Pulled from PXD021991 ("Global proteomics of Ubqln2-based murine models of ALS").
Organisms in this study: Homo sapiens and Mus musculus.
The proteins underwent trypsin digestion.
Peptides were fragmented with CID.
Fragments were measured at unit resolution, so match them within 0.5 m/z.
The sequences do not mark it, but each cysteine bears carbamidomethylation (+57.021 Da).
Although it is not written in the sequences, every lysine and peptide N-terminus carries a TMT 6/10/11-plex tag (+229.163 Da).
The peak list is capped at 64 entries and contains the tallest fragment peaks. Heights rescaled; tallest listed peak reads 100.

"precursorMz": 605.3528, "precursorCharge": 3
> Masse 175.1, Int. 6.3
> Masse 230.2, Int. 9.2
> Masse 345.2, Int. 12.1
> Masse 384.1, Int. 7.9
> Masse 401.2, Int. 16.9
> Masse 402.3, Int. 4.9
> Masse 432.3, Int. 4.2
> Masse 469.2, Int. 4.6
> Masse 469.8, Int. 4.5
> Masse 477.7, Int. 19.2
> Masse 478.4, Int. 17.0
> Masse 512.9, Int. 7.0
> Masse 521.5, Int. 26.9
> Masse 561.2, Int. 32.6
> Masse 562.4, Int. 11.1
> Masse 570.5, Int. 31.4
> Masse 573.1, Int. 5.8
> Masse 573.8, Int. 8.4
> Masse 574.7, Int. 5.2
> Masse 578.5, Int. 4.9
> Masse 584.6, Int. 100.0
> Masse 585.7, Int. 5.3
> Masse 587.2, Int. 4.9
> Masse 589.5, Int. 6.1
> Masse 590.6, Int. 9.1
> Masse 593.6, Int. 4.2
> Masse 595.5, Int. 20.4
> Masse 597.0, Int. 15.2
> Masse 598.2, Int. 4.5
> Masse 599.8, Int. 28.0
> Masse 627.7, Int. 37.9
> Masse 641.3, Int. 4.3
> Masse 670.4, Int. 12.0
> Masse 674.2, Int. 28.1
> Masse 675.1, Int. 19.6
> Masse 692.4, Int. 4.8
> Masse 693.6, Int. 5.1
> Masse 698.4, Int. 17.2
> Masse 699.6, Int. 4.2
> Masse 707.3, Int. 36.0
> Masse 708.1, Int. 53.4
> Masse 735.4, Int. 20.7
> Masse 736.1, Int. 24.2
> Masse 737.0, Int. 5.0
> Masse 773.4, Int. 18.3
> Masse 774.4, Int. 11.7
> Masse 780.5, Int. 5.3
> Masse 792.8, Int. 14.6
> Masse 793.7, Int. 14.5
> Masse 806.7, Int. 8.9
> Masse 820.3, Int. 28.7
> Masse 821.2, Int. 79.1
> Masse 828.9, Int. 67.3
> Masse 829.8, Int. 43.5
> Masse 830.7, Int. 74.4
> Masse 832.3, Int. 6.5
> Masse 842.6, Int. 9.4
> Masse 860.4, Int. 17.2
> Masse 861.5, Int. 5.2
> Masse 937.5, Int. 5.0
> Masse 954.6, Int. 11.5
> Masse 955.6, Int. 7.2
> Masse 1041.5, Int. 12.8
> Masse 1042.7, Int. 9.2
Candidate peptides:
  DEVISSLSHAIGK	low
Fragment ions:
954.6,y7
477.7,y7(2+)
1041.5,y8
521.5,y8(2+)
735.4,y12(2+)
345.2,b1
573.1,b3
773.4,b5
860.4,b6
937.5,y7-NH3
590.6,b9-H2O(2+)
774.4,b5 M+1
861.5,b6 M+1
1042.7,y8 M+1